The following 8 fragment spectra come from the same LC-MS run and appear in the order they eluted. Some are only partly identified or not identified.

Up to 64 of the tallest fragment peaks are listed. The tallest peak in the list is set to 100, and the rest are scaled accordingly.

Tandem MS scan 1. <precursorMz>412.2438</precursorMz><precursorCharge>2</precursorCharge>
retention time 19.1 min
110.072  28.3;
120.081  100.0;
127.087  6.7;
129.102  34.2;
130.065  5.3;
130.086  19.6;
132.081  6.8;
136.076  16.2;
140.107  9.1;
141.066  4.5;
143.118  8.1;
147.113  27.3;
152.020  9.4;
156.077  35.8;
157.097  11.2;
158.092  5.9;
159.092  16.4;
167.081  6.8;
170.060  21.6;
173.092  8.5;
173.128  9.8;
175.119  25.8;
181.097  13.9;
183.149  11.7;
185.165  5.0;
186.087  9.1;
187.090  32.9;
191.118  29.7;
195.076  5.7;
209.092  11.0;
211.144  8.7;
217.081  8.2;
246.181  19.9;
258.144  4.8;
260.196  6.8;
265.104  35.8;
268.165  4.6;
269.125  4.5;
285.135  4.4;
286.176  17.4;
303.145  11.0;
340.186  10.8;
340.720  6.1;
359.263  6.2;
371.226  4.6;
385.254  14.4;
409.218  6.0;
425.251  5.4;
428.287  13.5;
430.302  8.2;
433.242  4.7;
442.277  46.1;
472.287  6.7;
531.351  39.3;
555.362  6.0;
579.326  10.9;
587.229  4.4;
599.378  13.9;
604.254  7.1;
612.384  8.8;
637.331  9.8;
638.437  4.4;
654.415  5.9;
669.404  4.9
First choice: (+26.02)-QGGLGPIR, probability 0.40
Fragment ions:
| m/z | ion |
|---|---|
| 127.09 | a1 |
| 158.09 | y1-NH3 |
| 175.12 | y1 |
| 195.08 | b2-NH3 |
| 269.13 | b3 |
| 385.25 | y3 |
| 425.25 | y4-NH3 |
| 442.28 | y4 |
| 555.36 | y5 |
| 612.38 | y6 |
| 669.40 | y7 |

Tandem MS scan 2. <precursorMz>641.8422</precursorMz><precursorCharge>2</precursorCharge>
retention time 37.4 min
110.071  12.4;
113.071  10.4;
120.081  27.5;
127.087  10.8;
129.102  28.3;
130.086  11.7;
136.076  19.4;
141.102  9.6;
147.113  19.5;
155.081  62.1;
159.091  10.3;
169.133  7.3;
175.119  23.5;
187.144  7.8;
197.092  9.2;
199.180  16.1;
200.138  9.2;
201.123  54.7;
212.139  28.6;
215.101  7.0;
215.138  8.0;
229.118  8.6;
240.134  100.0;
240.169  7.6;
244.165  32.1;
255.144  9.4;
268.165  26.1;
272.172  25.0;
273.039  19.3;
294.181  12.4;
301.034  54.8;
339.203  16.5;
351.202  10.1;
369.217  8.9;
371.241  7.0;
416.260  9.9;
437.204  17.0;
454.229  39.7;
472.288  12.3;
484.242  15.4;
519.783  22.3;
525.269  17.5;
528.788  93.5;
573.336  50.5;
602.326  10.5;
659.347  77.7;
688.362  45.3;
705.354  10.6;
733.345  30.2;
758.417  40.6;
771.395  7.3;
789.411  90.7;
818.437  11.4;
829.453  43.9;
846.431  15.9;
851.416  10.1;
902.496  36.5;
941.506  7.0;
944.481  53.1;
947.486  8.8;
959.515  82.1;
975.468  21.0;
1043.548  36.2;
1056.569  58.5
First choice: (+26.02)-VNVDAVGGEALGR, probability 0.85
Calculated monoisotopic mass: 1281.6677 Da
Share of listed intensity explained: 30%
Stretches of unproven order: V1-N2, G8-E9, A10-G12
Fragment ions:
| m/z | ion |
|---|---|
| 175.12 | y1 |
| 212.14 | a2 |
| 240.13 | b2 |
| 339.20 | b3 |
| 416.26 | y4 |
| 437.20 | b4-NH3 |
| 454.23 | b4 |
| 525.27 | b5 |
| 602.33 | y6 |
| 659.35 | y7 |
| 758.42 | y8 |
| 829.45 | y9 |
| 944.48 | y10 |
| 1043.55 | y11 |

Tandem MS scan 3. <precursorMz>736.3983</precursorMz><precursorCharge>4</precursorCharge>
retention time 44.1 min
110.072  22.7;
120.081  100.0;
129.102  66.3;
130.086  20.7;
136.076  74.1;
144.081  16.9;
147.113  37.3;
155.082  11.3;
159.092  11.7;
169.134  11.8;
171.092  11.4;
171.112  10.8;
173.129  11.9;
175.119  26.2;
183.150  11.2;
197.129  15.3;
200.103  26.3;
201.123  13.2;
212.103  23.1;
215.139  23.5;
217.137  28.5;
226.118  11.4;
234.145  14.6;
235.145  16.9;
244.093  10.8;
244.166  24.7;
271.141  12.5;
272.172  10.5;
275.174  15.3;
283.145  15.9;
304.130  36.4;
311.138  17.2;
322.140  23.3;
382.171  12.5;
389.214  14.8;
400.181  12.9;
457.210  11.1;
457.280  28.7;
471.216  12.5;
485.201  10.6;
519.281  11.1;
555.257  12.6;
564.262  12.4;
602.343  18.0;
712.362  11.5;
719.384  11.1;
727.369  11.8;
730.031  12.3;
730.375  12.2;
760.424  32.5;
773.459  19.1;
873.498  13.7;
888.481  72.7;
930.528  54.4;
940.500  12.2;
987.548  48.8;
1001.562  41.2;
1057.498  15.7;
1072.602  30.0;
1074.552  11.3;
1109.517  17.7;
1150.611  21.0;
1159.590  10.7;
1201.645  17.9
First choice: QRLLDEQ(+0.98)FAVLRGAAAEAAGILQDAVSK via the M+1 peak, probability 0.45; QRLLDEQFAVLRGAAAEAAGILQDAVSK via the M+2 peak, probability 0.35; Q(+0.98)RLLDEQFAVLRGAAAEAAGILQDAVSK via the M+1 peak, probability 0.05
The 1 Da shift has two readings: isotope or deamidation.
Fragment ions (first sequence):
| m/z | ion |
|---|---|
| 120.08 | imm. F |
| 129.10 | y1-H2O |
| 130.09 | y1-NH3 |
| 147.11 | y1 |
| 200.10 | internal-GAA |
| 234.15 | y2 |
| 271.14 | internal-GAAA |
| 519.28 | y5 |
| 760.42 | y7 |
| 873.50 | y8 |
| 930.53 | y9 |
| 1001.56 | y10 |
| 1072.60 | y11 |

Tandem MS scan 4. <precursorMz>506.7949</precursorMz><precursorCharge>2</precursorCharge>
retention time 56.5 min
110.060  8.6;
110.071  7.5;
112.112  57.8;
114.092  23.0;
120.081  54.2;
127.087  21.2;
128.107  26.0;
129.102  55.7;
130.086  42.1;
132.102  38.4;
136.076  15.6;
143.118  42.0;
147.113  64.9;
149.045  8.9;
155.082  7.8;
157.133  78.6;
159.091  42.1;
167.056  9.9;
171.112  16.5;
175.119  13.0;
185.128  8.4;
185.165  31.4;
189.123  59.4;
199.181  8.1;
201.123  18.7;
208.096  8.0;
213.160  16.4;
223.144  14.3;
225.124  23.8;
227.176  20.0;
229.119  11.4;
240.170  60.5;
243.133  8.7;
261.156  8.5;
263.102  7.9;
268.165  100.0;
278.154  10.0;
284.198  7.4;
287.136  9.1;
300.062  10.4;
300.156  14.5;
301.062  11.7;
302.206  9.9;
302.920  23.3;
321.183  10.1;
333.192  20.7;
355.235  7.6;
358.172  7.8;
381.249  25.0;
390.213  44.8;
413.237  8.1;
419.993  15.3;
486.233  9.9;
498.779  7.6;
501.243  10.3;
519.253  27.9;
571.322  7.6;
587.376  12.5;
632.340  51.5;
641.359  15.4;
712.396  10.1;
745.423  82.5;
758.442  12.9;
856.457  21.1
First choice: (+26.02)-IQILEGWK, probability 0.90
Calculated monoisotopic mass: 1011.5753 Da
Share of listed intensity explained: 52%
Stretches of unproven order: I1-Q2
Fragment ions:
| m/z | ion |
|---|---|
| 112.11 | a1 |
| 129.10 | y1-H2O |
| 130.09 | y1-NH3 |
| 147.11 | y1 |
| 159.09 | imm. W |
| 199.18 | internal-IL-CO |
| 225.12 | internal-LE-H2O |
| 227.18 | internal-IL |
| 240.17 | a2 |
| 243.13 | internal-LE |
| 268.17 | b2 |
| 300.16 | internal-LEG |
| 333.19 | y2 |
| 355.24 | internal-QIL |
| 381.25 | b3 |
| 390.21 | y3 |
| 413.24 | internal-ILEG |
| 486.23 | internal-LEGW |
| 501.24 | y4-H2O |
| 519.25 | y4 |
| 632.34 | y5 |
| 745.42 | y6 |
| 856.46 | y7-NH3 |

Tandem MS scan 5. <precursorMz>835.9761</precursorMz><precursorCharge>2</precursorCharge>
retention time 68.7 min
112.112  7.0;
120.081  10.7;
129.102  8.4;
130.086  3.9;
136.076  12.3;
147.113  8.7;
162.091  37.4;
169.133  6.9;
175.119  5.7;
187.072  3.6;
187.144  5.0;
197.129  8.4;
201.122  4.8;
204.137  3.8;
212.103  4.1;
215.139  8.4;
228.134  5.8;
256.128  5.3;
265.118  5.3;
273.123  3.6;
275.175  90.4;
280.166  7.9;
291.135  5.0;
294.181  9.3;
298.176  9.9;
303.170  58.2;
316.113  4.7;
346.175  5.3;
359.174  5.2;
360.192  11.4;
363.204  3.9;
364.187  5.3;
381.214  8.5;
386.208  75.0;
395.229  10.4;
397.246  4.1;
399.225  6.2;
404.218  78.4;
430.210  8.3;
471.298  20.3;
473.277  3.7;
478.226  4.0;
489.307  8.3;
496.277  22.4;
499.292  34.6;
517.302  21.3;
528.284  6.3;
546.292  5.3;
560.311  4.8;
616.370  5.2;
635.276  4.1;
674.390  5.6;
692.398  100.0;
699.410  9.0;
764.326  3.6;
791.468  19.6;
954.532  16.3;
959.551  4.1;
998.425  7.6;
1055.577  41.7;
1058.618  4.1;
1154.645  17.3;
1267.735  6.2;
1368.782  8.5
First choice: (+26.02)-LYTLVTYVPVTTFK, probability 0.85
Calculated monoisotopic mass: 1669.9331 Da
Share of listed intensity explained: 82%
Stretches of unproven order: L1-Y2, P9-V10
Fragment ions:
| m/z | ion |
|---|---|
| 112.11 | a1 |
| 120.08 | imm. F |
| 129.10 | y1-H2O |
| 130.09 | y1-NH3 |
| 136.08 | imm. Y |
| 147.11 | y1 |
| 169.13 | internal-VP-CO |
| 187.14 | internal-TL-CO |
| 197.13 | internal-VP |
| 201.12 | internal-VT |
| 215.14 | internal-TL |
| 265.12 | internal-YT |
| 275.18 | a2 |
| 280.17 | internal-PVT-H2O |
| 294.18 | y2 |
| 298.18 | internal-PVT |
| 303.17 | b2 |
| 346.18 | internal-VTY-H2O |
| 360.19 | internal-YVP |
| 364.19 | internal-VTY |
| 386.21 | b3-H2O |
| 395.23 | y3 |
| 397.25 | internal-VPVT |
| 399.23 | internal-PVTT |
| 404.22 | b3 |
| 489.31 | a4 |
| 496.28 | y4 |
| 499.29 | b4-H2O |
| 517.30 | b4 |
| 546.29 | internal-PVTTF |
| 616.37 | b5 |
| 674.39 | y6-H2O |
| 692.40 | y6 |
| 699.41 | b6-H2O |
| 791.47 | y7 |
| 954.53 | y8 |
| 1055.58 | y9 |
| 1154.65 | y10 |
| 1267.74 | y11 |
| 1368.78 | y12 |

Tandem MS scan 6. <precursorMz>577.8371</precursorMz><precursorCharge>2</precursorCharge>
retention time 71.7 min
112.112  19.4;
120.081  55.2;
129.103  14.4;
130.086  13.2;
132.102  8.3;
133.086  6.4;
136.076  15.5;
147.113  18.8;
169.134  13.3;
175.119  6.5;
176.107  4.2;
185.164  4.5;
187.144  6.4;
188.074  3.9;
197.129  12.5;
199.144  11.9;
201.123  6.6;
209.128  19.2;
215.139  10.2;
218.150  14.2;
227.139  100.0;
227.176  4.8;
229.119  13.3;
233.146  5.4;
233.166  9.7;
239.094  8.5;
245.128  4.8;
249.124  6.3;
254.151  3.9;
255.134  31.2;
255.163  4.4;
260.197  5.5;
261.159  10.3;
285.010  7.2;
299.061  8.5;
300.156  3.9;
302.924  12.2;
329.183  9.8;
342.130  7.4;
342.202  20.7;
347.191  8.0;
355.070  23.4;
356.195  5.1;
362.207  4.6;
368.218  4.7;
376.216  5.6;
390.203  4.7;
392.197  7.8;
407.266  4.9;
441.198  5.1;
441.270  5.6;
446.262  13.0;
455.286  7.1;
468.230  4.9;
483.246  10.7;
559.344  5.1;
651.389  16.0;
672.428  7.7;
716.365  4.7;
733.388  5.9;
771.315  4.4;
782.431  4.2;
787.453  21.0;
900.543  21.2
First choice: (+26.02)-DLLDLLVEAK, probability 0.85
Calculated monoisotopic mass: 1153.6594 Da
Share of listed intensity explained: 45%
Stretches of unproven order: D1-L2
Fragment ions:
| m/z | ion |
|---|---|
| 129.10 | y1-H2O |
| 130.09 | y1-NH3 |
| 147.11 | y1 |
| 201.12 | y2-NH3 |
| 218.15 | y2 |
| 227.14 | a2 |
| 255.13 | b2 |
| 300.16 | internal-VEA |
| 329.18 | y3-H2O |
| 342.20 | internal-LLD |
| 347.19 | y3 |
| 368.22 | b3 |
| 441.27 | internal-DLLV |
| 446.26 | y4 |
| 455.29 | internal-LLDL |
| 483.25 | b4 |
| 559.34 | y5 |
| 672.43 | y6 |
| 787.45 | y7 |
| 900.54 | y8 |

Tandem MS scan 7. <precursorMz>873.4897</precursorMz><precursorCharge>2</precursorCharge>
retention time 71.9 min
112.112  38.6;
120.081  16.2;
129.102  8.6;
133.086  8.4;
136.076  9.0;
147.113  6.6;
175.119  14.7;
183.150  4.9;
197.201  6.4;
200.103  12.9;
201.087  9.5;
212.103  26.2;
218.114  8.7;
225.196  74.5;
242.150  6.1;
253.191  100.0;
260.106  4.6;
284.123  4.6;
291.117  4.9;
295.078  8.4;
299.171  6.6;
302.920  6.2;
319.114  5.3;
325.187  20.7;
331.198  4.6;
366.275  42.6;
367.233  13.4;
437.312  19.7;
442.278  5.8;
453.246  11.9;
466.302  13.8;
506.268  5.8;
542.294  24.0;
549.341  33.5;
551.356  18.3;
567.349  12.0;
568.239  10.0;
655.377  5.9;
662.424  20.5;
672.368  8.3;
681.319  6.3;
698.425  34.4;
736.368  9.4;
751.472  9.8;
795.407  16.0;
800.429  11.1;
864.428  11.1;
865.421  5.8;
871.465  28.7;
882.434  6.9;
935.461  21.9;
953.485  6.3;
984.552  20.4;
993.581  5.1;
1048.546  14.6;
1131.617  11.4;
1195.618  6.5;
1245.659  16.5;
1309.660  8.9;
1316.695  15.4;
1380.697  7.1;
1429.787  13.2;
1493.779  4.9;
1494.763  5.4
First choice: (+26.02)-ILLANFLAQTEALM(+15.99)R, probability 0.90
Calculated monoisotopic mass: 1744.9546 Da
Share of listed intensity explained: 63%
Stretches of unproven order: I1-L2, T10-M14
Fragment ions:
| m/z | ion |
|---|---|
| 112.11 | a1 |
| 120.08 | imm. F |
| 175.12 | y1 |
| 200.10 | internal-AQ |
| 201.09 | internal-EA |
| 225.20 | a2 |
| 253.19 | b2 |
| 299.17 | internal-LAN |
| 366.28 | b3 |
| 437.31 | b4 |
| 442.28 | y4-CH4SO |
| 551.36 | b5 |
| 672.37 | y6-CH4SO |
| 698.43 | b6 |
| 736.37 | y6 |
| 800.43 | y7-CH4SO |
| 864.43 | y7 |
| 871.47 | y8-CH4SO |
| 935.46 | y8 |
| 984.55 | y9-CH4SO |
| 993.58 | b9-NH3 |
| 1048.55 | y9 |
| 1131.62 | y10-CH4SO |
| 1195.62 | y10 |
| 1245.66 | y11-CH4SO |
| 1309.66 | y11 |
| 1316.70 | y12-CH4SO |
| 1380.70 | y12 |
| 1429.79 | y13-CH4SO |
| 1493.78 | y13 |

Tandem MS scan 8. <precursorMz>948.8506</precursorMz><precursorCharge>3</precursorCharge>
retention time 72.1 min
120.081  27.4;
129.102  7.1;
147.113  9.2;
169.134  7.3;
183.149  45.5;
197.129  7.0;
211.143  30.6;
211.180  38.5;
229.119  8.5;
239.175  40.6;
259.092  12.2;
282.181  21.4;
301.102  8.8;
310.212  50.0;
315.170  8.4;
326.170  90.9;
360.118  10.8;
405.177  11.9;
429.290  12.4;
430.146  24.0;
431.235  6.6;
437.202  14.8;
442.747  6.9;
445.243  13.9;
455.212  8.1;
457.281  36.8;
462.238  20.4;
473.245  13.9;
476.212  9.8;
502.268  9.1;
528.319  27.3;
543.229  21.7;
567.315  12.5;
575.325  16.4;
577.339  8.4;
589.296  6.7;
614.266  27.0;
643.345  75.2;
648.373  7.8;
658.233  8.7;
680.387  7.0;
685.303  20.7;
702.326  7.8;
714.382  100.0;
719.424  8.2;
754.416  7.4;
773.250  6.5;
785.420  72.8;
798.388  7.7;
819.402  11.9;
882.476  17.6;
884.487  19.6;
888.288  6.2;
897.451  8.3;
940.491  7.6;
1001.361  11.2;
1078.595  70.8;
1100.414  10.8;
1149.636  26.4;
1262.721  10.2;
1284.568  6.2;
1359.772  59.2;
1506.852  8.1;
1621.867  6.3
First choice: (+26.02)-IVAFADAAVEPIDFPIAPVYAASMVLK, probability 0.90
Calculated monoisotopic mass: 2843.5183 Da
Share of listed intensity explained: 74%
Stretches of unproven order: I1-V2, E10-I12, P18-V19, Y20-A21, S23-L26
Fragment ions:
| m/z | ion |
|---|---|
| 120.08 | imm. F |
| 129.10 | y1-H2O |
| 147.11 | y1 |
| 169.13 | internal-PV-CO |
| 183.15 | internal-PI-CO |
| 197.13 | internal-PV |
| 211.14 | internal-PI |
| 211.18 | a2 |
| 229.12 | internal-VE |
| 239.18 | b2 |
| 282.18 | internal-PIA |
| 310.21 | b3 |
| 326.17 | internal-VEP |
| 405.18 | internal-AFAD |
| 431.24 | internal-SMVL |
| 455.21 | internal-EPID |
| 457.28 | b4 |
| 502.27 | internal-PVYAA |
| 528.32 | b5 |
| 575.33 | y11++ |
| 577.34 | y5 |
| 589.30 | internal-PVYAAS |
| 643.35 | b6 |
| 648.37 | y6 |
| 680.39 | y13++ |
| 714.38 | b7 |
| 785.42 | b8 |
| 882.48 | y8 |
| 884.49 | b9 |
| 1078.60 | y10 |
| 1149.64 | y11 |
| 1262.72 | y12 |
| 1359.77 | y13 |
| 1506.85 | y14 |
| 1621.87 | y15 |

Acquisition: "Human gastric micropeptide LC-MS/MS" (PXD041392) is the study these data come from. Sample origin: Homo sapiens. enzyme=trypsin. Instrument: Orbitrap Fusion Lumos; fragmentation: HCD.